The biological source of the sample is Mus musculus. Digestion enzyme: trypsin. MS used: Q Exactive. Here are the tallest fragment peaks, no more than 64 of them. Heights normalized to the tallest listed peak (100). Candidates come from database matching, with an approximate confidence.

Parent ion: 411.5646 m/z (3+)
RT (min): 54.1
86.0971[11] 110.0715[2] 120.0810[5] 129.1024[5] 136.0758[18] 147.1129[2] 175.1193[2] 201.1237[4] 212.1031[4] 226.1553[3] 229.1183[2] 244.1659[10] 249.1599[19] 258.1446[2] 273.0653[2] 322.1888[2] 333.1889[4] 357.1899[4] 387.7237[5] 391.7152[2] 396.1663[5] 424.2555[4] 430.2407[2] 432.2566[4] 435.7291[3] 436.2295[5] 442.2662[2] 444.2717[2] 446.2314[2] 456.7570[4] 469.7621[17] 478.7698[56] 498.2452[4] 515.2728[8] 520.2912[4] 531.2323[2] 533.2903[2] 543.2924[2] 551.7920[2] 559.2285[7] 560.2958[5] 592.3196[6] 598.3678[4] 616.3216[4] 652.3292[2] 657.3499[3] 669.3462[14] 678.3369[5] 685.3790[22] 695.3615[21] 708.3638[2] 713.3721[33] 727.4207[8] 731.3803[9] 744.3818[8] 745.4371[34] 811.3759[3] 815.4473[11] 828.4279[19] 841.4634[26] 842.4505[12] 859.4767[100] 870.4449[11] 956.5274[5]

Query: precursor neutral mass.
The value is 1231.672 Da, the product of (m/z − 1.00728) and 3.

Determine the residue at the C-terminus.
K = lysine.

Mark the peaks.
mz,ion
147.1129,y1 +K
244.1659,y2 +P
442.2662,y4 +PT
598.3678,y5 +R
745.4371,y6 +F
859.4767,y7 +N
430.2407,y7++
956.5274,y8 +P
478.7698,y8++
560.2958,y9++ +Y
129.1024,y1-H2O
226.1553,y2-H2O
424.2555,y4-H2O
727.4207,y6-H2O
841.4634,y7-H2O
842.4505,y7-NH3
469.7621,y8-H2O++
551.7920,y9-NH3++
436.2295,b7-NH3++
249.1599,a2
212.1031,internal PN
515.2728,internal PNFR
713.3721,internal PNFRPT
86.0971,Imm-L/I
120.0810,Imm-F
136.0758,Imm-Y

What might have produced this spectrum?
IYPNFRPTPK
Confidence in the match: very strong, 99%